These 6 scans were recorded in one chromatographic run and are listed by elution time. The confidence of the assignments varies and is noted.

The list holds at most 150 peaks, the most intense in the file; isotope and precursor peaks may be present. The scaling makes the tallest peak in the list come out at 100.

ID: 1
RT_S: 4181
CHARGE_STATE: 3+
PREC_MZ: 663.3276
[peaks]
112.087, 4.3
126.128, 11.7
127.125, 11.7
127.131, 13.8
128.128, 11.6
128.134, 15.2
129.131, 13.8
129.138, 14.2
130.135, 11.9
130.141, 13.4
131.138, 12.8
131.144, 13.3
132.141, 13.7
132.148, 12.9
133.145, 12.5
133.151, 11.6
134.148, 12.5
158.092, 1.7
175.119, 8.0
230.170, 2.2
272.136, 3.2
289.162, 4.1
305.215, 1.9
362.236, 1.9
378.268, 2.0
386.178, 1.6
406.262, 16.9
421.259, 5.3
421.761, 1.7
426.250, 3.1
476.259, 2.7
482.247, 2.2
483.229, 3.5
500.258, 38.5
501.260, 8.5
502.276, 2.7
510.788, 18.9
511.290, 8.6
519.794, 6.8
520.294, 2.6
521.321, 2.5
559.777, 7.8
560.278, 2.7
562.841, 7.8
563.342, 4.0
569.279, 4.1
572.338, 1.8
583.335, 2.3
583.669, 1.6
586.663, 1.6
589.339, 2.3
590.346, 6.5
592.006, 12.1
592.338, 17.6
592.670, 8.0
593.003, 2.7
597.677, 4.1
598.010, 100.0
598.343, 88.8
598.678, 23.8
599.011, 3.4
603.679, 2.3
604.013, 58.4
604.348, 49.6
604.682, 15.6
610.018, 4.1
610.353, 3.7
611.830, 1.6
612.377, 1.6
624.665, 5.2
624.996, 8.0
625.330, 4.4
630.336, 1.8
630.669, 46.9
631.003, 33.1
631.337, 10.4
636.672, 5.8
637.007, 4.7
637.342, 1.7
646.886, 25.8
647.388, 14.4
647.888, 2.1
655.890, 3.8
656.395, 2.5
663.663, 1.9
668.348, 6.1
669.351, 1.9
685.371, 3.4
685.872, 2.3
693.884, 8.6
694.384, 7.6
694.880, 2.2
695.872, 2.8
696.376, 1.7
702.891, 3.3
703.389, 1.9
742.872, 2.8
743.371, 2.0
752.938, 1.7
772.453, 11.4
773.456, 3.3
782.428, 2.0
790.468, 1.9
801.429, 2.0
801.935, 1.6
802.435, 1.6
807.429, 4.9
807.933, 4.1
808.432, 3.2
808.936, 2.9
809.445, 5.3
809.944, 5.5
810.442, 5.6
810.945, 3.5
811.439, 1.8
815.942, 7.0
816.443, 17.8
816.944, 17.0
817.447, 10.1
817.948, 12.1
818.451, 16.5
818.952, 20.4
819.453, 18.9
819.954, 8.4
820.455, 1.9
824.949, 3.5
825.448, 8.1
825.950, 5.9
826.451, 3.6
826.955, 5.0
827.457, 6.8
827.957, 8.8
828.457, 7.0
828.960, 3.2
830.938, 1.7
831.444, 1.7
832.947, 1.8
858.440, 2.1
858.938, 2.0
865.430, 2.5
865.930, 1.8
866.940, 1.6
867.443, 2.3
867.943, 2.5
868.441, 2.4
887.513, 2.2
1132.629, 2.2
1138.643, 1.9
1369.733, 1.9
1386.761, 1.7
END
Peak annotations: 175.119 -> y1; 289.162 -> y2; 500.258 -> y4; 559.777 -> y9^2; 406.262 -> b1; 590.346 -> b3; 611.830 -> b8^2; 158.092 -> y1-17; 272.136 -> y2-17; 386.178 -> y3-17; 482.247 -> y4-18; 483.229 -> y4-17; 569.279 -> y5-98; 668.348 -> y6-98; 510.788 -> y9-98^2; 742.872 -> y13-98^2; 572.338 -> b3-18; 772.453 -> b5-98; 562.841 -> b8-98^2; 612.377 -> b9-98^2; 695.872 -> b10-98^2; 801.429 -> b12-98^2; 858.440 -> b13-98^2; 378.268 -> a1; 630.669 -> prec-98^3; 112.087 -> imm. R-17; 305.215 -> tag ion; 126.128 -> tag reporter; 127.125 -> tag reporter; 127.131 -> tag reporter; 128.128 -> tag reporter; 128.134 -> tag reporter; 129.131 -> tag reporter; 129.138 -> tag reporter; 130.135 -> tag reporter; 130.141 -> tag reporter; 131.138 -> tag reporter; 131.144 -> tag reporter; 132.141 -> tag reporter; 132.148 -> tag reporter; 133.145 -> tag reporter; 133.151 -> tag reporter; 134.148 -> tag reporter; 501.260 -> y4+i; 511.290 -> y9-98^2+i; 560.278 -> y9^2+i; 563.342 -> b8-98^2+i; 631.003 -> prec-98^3+i; 631.337 -> prec-98^3+2i; 669.351 -> y6-98+i; 696.376 -> b10-98^2+i; 743.371 -> y13-98^2+i; 773.456 -> b5-98+i; 801.935 -> b12-98^2+i; 802.435 -> b12-98^2+2i; 858.938 -> b13-98^2+i
Rank 1: [TMTpro]-TPSIS[Phospho]PVRVS[Phospho]PNNR
Estimated confidence: very strong, 99%
Close rivals: nothing close
Molecular formula: C72[13C]7H137N23[15N]2O30P2; Bonds covered: 7 of 13; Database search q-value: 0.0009; Protein: Catenin delta-2 (Ctnnd2, O35927); Taxon: Mus musculus

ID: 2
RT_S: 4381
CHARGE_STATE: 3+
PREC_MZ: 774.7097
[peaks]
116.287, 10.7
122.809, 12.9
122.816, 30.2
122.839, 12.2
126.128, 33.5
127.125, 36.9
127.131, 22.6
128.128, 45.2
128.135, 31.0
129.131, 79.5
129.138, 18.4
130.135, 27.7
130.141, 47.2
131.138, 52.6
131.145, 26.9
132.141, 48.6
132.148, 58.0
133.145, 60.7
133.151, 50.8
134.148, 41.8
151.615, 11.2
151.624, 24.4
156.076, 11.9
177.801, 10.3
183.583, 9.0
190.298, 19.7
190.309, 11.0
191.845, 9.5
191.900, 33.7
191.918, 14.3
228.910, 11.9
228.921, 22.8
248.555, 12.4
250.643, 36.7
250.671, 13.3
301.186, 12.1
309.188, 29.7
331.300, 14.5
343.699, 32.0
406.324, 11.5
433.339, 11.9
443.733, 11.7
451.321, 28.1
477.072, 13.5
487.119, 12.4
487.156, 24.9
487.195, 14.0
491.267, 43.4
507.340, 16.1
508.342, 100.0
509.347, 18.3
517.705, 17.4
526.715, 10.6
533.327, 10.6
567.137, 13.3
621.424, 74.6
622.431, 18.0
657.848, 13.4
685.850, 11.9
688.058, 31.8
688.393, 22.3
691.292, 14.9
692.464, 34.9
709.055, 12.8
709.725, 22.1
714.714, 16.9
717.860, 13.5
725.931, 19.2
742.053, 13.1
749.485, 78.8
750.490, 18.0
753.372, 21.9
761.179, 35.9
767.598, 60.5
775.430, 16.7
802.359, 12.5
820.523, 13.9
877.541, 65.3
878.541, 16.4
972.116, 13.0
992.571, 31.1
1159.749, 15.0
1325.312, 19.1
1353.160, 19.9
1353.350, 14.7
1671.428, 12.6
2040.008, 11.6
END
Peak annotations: 451.321 -> y1; 508.342 -> y2; 621.424 -> y3; 692.464 -> y4; 749.485 -> y5; 820.523 -> y6; 877.541 -> y7; 992.571 -> y8; 309.188 -> b3-98^2; 526.715 -> b6-18^2; 802.359 -> b13-98^2; 742.053 -> prec-98^3; 753.372 -> prec-64^3; 126.128 -> tag reporter; 127.125 -> tag reporter; 127.131 -> tag reporter; 128.128 -> tag reporter; 128.135 -> tag reporter; 129.131 -> tag reporter; 129.138 -> tag reporter; 130.135 -> tag reporter; 130.141 -> tag reporter; 131.138 -> tag reporter; 131.145 -> tag reporter; 132.141 -> tag reporter; 132.148 -> tag reporter; 133.145 -> tag reporter; 133.151 -> tag reporter; 134.148 -> tag reporter; 509.347 -> y2+i; 622.431 -> y3+i; 750.490 -> y5+i; 878.541 -> y7+i
Rank 1: [TMTpro]-RSS[Phospho]SS[Phospho]TM[Oxidation]LDGAGALGK[TMTpro]
Estimated confidence: very weak, 25%
Close rivals: [TMTpro]-RSS[Phospho]S[Phospho]STM[Oxidation]LDGAGALGK[TMTpro] [very weak, 20%]; [TMTpro]-RS[Phospho]SSS[Phospho]TM[Oxidation]LDGAGALGK[TMTpro] [very weak, 15%]; [TMTpro]-RSS[Phospho]SST[Phospho]M[Oxidation]LDGAGALGK[TMTpro] [very weak, 15%]; something else [very weak, 25%]
The fragments leave the site open.

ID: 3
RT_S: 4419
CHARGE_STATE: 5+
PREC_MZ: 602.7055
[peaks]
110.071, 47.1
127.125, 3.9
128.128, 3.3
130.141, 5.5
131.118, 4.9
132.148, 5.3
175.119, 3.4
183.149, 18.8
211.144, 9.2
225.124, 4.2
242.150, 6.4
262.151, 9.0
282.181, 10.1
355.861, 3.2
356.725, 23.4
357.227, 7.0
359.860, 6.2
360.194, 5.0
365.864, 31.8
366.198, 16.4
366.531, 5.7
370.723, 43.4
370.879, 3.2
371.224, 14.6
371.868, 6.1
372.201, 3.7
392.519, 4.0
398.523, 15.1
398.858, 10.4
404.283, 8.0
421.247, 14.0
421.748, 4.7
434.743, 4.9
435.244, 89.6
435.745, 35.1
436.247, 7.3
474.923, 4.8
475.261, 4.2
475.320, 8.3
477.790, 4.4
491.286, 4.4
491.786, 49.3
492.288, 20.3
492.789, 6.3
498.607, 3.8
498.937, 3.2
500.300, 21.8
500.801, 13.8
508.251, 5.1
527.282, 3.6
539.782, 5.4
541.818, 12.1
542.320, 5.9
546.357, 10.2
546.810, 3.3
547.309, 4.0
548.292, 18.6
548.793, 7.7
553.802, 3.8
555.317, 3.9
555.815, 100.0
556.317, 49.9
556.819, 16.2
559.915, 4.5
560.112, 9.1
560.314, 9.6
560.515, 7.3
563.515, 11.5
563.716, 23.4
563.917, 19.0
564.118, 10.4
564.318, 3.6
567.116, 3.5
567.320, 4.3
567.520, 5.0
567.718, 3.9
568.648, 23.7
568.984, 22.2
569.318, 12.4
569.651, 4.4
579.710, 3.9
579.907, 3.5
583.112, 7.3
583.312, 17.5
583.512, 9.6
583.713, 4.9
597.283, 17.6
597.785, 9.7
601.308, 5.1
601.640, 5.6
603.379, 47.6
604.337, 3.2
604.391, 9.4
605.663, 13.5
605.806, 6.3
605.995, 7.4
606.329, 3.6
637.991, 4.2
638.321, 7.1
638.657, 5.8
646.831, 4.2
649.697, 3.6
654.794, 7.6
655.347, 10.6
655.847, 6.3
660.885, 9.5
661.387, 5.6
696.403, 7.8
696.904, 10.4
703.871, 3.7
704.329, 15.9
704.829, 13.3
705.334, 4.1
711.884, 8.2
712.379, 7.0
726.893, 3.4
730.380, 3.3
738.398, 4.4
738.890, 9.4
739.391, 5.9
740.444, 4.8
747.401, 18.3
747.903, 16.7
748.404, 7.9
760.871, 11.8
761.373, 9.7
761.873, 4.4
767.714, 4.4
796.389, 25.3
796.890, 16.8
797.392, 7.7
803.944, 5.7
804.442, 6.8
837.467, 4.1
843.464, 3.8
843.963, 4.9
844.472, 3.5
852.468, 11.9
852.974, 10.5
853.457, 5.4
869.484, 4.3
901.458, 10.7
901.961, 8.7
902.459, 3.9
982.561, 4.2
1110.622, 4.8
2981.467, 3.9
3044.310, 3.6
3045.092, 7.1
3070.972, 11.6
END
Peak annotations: 175.119 -> y1; 262.151 -> y2; 563.917 -> y14^3; 404.283 -> b1; 475.320 -> b2; 546.357 -> b3; 740.444 -> b5; 370.723 -> b5^2; 869.484 -> b6; 435.244 -> b6^2; 982.561 -> b7; 491.786 -> b7^2; 1110.622 -> b8; 555.815 -> b8^2; 604.337 -> b9^2; 660.885 -> b10^2; 696.403 -> b11^2; 597.283 -> y10-98^2; 654.794 -> y11-98^2; 704.329 -> y12-98^2; 760.871 -> y13-98^2; 796.389 -> y14-98^2; 901.458 -> y16-98^2; 546.810 -> b8-18^2; 583.112 -> prec-98^5; 183.149 -> PL-28 internal; 211.144 -> PL internal; 242.150 -> LQ internal; 282.181 -> PLA internal; 508.251 -> HELQ internal; 110.071 -> imm. H; 127.125 -> tag reporter; 128.128 -> tag reporter; 130.141 -> tag reporter; 132.148 -> tag reporter; 371.224 -> b5^2+i; 435.745 -> b6^2+i; 436.247 -> b6^2+2i; 492.288 -> b7^2+i; 492.789 -> b7^2+2i; 547.309 -> b8-18^2+i; 556.317 -> b8^2+i; 556.819 -> b8^2+2i; 583.312 -> prec-98^5+i; 583.512 -> prec-98^5+2i; 583.713 -> prec-98^5+3i; 597.785 -> y10-98^2+i; 661.387 -> b10^2+i; 696.904 -> b11^2+i; 704.829 -> y12-98^2+i; 705.334 -> y12-98^2+2i; 761.373 -> y13-98^2+i; 761.873 -> y13-98^2+2i; 796.890 -> y14-98^2+i; 797.392 -> y14-98^2+2i; 901.961 -> y16-98^2+i; 902.459 -> y16-98^2+2i
Rank 1: [TMTpro]-VAAGHELQPLAIVDQRPSS[Phospho]RAS[Phospho]SR
Estimated confidence: weak, 40%
Close rivals: [TMTpro]-VAAGHELQPLAIVDQRPS[Phospho]SRAS[Phospho]SR [very weak, 25%]; [TMTpro]-VAAGHELQPLAIVDQRPS[Phospho]S[Phospho]RASSR [very weak, 25%]
The fragments leave the site open.
Protein: Gap junction alpha-1 protein (Gja1, P23242); Taxon: Mus musculus

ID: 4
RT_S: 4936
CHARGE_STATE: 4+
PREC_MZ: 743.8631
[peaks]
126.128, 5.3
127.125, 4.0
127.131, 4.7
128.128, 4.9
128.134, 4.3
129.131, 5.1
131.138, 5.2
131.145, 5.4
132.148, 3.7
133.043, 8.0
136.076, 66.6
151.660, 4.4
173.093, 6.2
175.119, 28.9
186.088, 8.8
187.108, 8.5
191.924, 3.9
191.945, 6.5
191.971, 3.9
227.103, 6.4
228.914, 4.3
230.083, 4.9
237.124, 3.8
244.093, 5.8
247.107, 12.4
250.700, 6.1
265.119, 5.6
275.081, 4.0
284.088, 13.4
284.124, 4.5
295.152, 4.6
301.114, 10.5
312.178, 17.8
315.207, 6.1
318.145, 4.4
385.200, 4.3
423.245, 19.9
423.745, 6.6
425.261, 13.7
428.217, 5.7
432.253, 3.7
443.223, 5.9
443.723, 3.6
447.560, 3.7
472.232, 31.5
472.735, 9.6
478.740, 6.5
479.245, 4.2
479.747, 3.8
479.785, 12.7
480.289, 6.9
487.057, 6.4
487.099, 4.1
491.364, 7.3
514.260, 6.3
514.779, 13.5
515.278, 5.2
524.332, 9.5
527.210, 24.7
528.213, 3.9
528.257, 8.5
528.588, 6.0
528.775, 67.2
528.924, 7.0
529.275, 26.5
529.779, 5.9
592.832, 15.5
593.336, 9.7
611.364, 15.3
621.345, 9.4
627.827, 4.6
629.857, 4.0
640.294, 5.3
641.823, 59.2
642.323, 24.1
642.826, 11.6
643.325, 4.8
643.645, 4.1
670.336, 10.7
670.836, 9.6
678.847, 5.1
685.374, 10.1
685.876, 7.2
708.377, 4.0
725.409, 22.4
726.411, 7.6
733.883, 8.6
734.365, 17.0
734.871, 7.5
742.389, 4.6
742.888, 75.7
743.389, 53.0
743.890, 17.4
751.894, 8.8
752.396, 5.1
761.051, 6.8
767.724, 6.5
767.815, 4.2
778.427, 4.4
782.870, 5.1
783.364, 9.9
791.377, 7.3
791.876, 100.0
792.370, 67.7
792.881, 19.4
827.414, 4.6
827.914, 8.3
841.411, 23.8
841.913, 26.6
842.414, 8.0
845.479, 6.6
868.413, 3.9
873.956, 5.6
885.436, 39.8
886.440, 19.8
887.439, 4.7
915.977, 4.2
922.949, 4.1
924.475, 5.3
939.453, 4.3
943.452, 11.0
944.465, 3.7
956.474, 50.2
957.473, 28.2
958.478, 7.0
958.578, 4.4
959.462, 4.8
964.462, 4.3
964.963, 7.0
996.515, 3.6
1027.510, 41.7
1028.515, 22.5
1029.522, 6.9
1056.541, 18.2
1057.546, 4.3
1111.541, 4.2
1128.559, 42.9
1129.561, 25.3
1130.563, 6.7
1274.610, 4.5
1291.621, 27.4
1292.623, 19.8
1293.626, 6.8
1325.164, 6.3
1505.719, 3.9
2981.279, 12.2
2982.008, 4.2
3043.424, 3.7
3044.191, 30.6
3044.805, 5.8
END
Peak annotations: 175.119 -> y1; 312.178 -> y2; 425.261 -> y3; 524.332 -> y4; 611.364 -> y5; 725.409 -> y6; 885.436 -> y7; 443.223 -> y7^2; 956.474 -> y8; 478.740 -> y8^2; 1027.510 -> y9; 514.260 -> y9^2; 1128.559 -> y10; 1291.621 -> y11; 1505.719 -> y13; 943.452 -> b5; 472.232 -> b5^2; 1056.541 -> b6; 528.775 -> b6^2; 641.823 -> b8^2; 670.336 -> b9^2; 734.365 -> b10^2; 791.876 -> b11^2; 841.411 -> b12^2; 922.949 -> b13^2; 295.152 -> y2-17; 708.377 -> y6-17; 868.413 -> y7-17; 939.453 -> y8-17; 1111.541 -> y10-17; 315.207 -> b3-98^2; 845.479 -> b5-98; 423.245 -> b5-98^2; 479.785 -> b6-98^2; 592.832 -> b8-98^2; 621.345 -> b9-98^2; 685.374 -> b10-98^2; 782.870 -> b11-18^2; 783.364 -> b11-17^2; 873.956 -> b13-98^2; 924.475 -> b14-98^2; 964.462 -> b14-18^2; 173.093 -> TA internal; 186.088 -> GQ internal; 187.108 -> SV internal; 227.103 -> PE internal; 237.124 -> YT-28 internal; 244.093 -> QD internal; 247.107 -> YT-18 internal; 265.119 -> YT internal; 275.081 -> C[Carbamidomethyl]N internal; 284.124 -> PEG internal; 301.114 -> GQD internal; 527.210 -> PEGQD internal; 133.043 -> imm. C(cam); 136.076 -> imm. Y; 126.128 -> tag reporter; 127.125 -> tag reporter; 127.131 -> tag reporter; 128.128 -> tag reporter; 128.134 -> tag reporter; 129.131 -> tag reporter; 131.138 -> tag reporter; 131.145 -> tag reporter; 132.148 -> tag reporter; 423.745 -> b5-98^2+i; 443.723 -> y7^2+i; 472.735 -> b5^2+i; 479.245 -> y8^2+i; 479.747 -> y8^2+2i; 480.289 -> b6-98^2+i; 528.213 -> PEGQD internal+i; 529.275 -> b6^2+i; 529.779 -> b6^2+2i; 593.336 -> b8-98^2+i; 642.323 -> b8^2+i; 642.826 -> b8^2+2i; 643.325 -> b8^2+3i; 670.836 -> b9^2+i; 685.876 -> b10-98^2+i; 726.411 -> y6+i; 734.871 -> b10^2+i; 841.913 -> b12^2+i; 842.414 -> b12^2+2i; 886.440 -> y7+i; 887.439 -> y7+2i; 957.473 -> y8+i; 958.478 -> y8+2i; 964.963 -> b14-18^2+i; 1028.515 -> y9+i; 1029.522 -> y9+2i; 1057.546 -> b6+i; 1129.561 -> y10+i; 1130.563 -> y10+2i; 1292.623 -> y11+i; 1293.626 -> y11+2i
Rank 1: [TMTpro]-RVS[Phospho]TDLPEGQDVYTAAC[Carbamidomethyl]NSVIHR
Estimated confidence: strong, 95%
Close rivals: nothing close
Molecular formula: C116[13C]7H200N35[15N]2O44PS; Bonds covered: 17 of 22; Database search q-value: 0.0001; Protein: HECT-type E3 ubiquitin transferase (Herc1, E9PZP8); Taxon: Mus musculus

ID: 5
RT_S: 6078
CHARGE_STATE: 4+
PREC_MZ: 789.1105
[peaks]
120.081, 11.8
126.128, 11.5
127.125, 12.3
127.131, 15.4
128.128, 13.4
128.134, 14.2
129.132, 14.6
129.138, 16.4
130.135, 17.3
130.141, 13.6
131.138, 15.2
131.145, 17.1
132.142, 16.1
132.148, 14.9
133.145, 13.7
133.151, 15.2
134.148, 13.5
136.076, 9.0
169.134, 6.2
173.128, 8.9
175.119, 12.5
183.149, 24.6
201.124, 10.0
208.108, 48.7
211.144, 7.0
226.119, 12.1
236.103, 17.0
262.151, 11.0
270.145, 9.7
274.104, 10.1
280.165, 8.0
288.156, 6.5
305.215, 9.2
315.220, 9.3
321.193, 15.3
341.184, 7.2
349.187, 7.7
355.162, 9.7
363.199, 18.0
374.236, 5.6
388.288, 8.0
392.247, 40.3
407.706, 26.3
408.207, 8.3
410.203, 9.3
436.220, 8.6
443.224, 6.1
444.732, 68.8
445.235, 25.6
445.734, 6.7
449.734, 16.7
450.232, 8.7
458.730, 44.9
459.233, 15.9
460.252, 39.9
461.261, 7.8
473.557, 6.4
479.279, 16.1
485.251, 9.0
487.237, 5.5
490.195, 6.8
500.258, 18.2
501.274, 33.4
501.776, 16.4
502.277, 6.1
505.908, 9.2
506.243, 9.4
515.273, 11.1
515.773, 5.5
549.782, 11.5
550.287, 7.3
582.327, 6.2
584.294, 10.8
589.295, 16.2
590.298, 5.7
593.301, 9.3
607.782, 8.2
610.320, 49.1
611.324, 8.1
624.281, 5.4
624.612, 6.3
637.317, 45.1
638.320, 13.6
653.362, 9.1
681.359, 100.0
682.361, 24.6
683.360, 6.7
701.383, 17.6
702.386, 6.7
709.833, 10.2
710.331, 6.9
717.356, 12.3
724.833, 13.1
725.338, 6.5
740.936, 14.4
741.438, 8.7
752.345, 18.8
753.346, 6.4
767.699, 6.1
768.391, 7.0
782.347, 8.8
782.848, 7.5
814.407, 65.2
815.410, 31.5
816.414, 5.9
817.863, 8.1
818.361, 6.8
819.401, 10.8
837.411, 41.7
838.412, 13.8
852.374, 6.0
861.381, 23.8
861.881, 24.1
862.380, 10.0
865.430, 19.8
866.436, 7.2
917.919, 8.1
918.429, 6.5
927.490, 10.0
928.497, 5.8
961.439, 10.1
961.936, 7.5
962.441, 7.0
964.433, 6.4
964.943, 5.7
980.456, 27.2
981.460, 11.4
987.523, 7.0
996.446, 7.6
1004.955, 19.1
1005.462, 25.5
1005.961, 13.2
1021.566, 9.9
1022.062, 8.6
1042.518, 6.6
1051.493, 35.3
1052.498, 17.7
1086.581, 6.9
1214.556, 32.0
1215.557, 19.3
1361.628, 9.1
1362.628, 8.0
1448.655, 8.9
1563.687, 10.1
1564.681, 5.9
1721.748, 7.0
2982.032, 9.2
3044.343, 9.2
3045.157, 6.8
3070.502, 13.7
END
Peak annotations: 175.119 -> y1; 262.151 -> y2; 363.199 -> y3; 500.258 -> y4; 637.317 -> y5; 752.345 -> y6; 865.430 -> y7; 980.456 -> y8; 1051.493 -> y9; 1214.556 -> y10; 607.782 -> y10^2; 1361.628 -> y11; 1448.655 -> y12; 724.833 -> y12^2; 1563.687 -> y13; 782.347 -> y13^2; 817.863 -> y14^2; 1721.748 -> y15; 861.381 -> y15^2; 917.919 -> y16^2; 961.439 -> y17^2; 1004.955 -> y18^2; 392.247 -> b1; 479.279 -> b2; 610.320 -> b3; 681.359 -> b4; 768.391 -> b5; 852.374 -> y15-18^2; 996.446 -> y18-17^2; 837.411 -> b6-98; 582.327 -> a3; 653.362 -> a4; 173.128 -> IS-28 internal; 183.149 -> PI-28 internal; 201.124 -> IS internal; 211.144 -> PI internal; 270.145 -> ISS-18 internal; 274.104 -> SAD internal; 288.156 -> ISS internal; 120.081 -> imm. F; 136.076 -> imm. Y; 305.215 -> tag ion; 126.128 -> tag reporter; 127.125 -> tag reporter; 127.131 -> tag reporter; 128.128 -> tag reporter; 128.134 -> tag reporter; 129.132 -> tag reporter; 129.138 -> tag reporter; 130.135 -> tag reporter; 130.141 -> tag reporter; 131.138 -> tag reporter; 131.145 -> tag reporter; 132.142 -> tag reporter; 132.148 -> tag reporter; 133.145 -> tag reporter; 133.151 -> tag reporter; 134.148 -> tag reporter; 611.324 -> b3+i; 638.320 -> y5+i; 682.361 -> b4+i; 683.360 -> b4+2i; 725.338 -> y12^2+i; 753.346 -> y6+i; 782.848 -> y13^2+i; 818.361 -> y14^2+i; 838.412 -> b6-98+i; 861.881 -> y15^2+i; 862.380 -> y15^2+2i; 866.436 -> y7+i; 961.936 -> y17^2+i; 962.441 -> y17^2+2i; 981.460 -> y8+i; 1005.462 -> y18^2+i; 1005.961 -> y18^2+2i; 1052.498 -> y9+i; 1215.557 -> y10+i; 1362.628 -> y11+i; 1564.681 -> y13+i
Rank 1: [TMTpro]-SSMASS[Phospho]PISSISADSFYADIDHHTSR
Estimated confidence: very strong, 98%
Close rivals: nothing close
Molecular formula: C124[13C]7H203N34[15N]2O50PS; Bonds covered: 23 of 25; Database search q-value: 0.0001; Protein: Protein piccolo (Pclo, Q9QYX7); Taxon: Mus musculus

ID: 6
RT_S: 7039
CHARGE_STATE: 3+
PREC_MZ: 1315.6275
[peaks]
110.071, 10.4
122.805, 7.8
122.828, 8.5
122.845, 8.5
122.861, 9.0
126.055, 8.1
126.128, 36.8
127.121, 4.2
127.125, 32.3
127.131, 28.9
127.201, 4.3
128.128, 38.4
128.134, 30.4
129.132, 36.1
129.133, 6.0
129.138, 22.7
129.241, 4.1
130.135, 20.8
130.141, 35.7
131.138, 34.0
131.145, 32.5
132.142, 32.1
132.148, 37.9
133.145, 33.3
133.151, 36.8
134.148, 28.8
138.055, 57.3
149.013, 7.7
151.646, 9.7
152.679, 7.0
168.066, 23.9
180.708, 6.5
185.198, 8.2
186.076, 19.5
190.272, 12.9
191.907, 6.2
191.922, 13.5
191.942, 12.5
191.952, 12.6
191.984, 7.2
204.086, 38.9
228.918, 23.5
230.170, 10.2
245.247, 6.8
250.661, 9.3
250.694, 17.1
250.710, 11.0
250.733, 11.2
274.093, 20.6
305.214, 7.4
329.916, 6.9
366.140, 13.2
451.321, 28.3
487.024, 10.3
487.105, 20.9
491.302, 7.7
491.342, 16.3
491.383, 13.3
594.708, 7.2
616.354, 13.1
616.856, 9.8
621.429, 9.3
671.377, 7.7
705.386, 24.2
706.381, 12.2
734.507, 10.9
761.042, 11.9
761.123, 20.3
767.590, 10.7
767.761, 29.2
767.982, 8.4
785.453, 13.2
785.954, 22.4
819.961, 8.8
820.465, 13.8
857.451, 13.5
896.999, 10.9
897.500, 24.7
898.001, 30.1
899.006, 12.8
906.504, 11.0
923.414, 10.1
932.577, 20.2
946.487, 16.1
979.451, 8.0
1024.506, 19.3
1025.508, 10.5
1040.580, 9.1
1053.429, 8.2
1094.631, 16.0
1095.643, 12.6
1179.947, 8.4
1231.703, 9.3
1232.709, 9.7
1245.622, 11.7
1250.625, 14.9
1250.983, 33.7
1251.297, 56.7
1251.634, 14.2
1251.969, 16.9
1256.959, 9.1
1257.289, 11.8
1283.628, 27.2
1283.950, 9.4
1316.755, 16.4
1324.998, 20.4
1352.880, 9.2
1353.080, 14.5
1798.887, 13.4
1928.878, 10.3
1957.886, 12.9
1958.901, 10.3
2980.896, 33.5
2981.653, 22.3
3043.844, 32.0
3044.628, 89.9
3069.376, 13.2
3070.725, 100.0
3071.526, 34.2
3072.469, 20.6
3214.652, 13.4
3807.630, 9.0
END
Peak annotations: 451.321 -> y1; 621.429 -> y3; 734.507 -> y4; 1231.703 -> y9; 616.354 -> y9^2; 785.453 -> y12^2; 705.386 -> b3; 1024.506 -> b6; 932.577 -> y6-18; 671.377 -> y10-18^2; 819.961 -> y13-98^2; 896.999 -> y15-98^2; 1040.580 -> y18-98^2; 110.071 -> imm. H; 305.214 -> tag ion; 126.128 -> tag reporter; 127.121 -> tag reporter; 127.125 -> tag reporter; 127.131 -> tag reporter; 128.128 -> tag reporter; 128.134 -> tag reporter; 129.132 -> tag reporter; 129.133 -> tag reporter; 129.138 -> tag reporter; 130.135 -> tag reporter; 130.141 -> tag reporter; 131.138 -> tag reporter; 131.145 -> tag reporter; 132.142 -> tag reporter; 132.148 -> tag reporter; 133.145 -> tag reporter; 133.151 -> tag reporter; 134.148 -> tag reporter; 616.856 -> y9^2+i; 785.954 -> y12^2+i; 820.465 -> y13-98^2+i; 1025.508 -> b6+i; 1232.709 -> y9+i
Rank 1: [TMTpro]-REDGFDFS[Phospho]NEADSSIPGS[Phospho]PIQHGSTDLGIK[TMTpro]
Estimated confidence: weak, 60%
Close rivals: [TMTpro]-REDGFDFSNEADS[Phospho]SIPGS[Phospho]PIQHGSTDLGIK[TMTpro] [very weak, 15%]; [TMTpro]-REDGFDFSNEADSS[Phospho]IPGS[Phospho]PIQHGSTDLGIK[TMTpro] [very weak, 10%]
The fragments leave the site open.
Protein: Isoform 2 of Hyccin 2 (Hycc2, Q8C729-2); Taxon: Mus musculus

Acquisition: Sample species: Mus musculus. Whole brains snap-frozen, trypsin-digested, fractionated by solid-phase extraction; phosphopeptides enriched by site-specific antibody immunoaffinity (protein A beads); LC-MS/MS on Orbitrap Fusion. The sample: material: whole brain; time: postnatal day 21; extract: phosphopeptide immunoaffinity enrichment. The digest was prepared with trypsin. Instrument and fragmentation method: Orbitrap Fusion, HCD.